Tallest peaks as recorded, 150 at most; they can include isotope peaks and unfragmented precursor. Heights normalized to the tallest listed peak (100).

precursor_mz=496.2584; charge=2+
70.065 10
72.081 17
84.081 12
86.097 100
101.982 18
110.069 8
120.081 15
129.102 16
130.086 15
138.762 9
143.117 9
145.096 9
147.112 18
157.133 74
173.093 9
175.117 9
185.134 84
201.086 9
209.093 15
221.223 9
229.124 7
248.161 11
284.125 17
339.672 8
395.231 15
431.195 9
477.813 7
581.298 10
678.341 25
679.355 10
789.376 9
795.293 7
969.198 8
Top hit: LAEPGEFTK - confident
Elemental formula: C45H70N10O15
Calculated mass: 990.5022 Da
Precursor mass error: +0.0 ppm
Share of listed intensity explained: 63%
Backbone bonds with an ion: 5 of 8
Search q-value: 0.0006
Protein: tRNA modification GTPase MnmE (mnmE, Q04KR8)
Residues: 111-119
Measured neutral mass: 990.502 Da
Order not fixed by the main ion series: L1-E3, G5-E6
Matched peaks:
| m/z | ion |
|---|---|
| 147.112 | y1 |
| 248.161 | y2 |
| 395.231 | y3 |
| 581.298 | y5 |
| 678.341 | y6 |
| 339.672 | y6^2 |
| 129.102 | y1-H2O |
| 130.086 | y1-NH3 |
| 789.376 | y7-H2O |
| 431.195 | y8-NH3^2 |
| 157.133 | a2 |
| 173.093 | internal AE-CO |
| 201.086 | internal AE |
| 284.125 | internal EPG |
| 70.065 | immonium P |
| 84.081 | immonium K-NH3 |
| 86.097 | immonium L/I |
| 120.081 | immonium F |

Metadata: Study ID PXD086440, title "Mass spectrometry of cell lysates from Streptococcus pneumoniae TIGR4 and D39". Organisms in this study: Streptococcus pneumoniae TIGR4 and Streptococcus pneumoniae D39. Experimental condition: strain: TIGR4; genotype: wild type; material: cell lysate; extract: size-exclusion fractions 4-5, >10 kDa, SDS-PAGE band. Digestion: trypsin. Analysis was carried out on Q Exactive HF.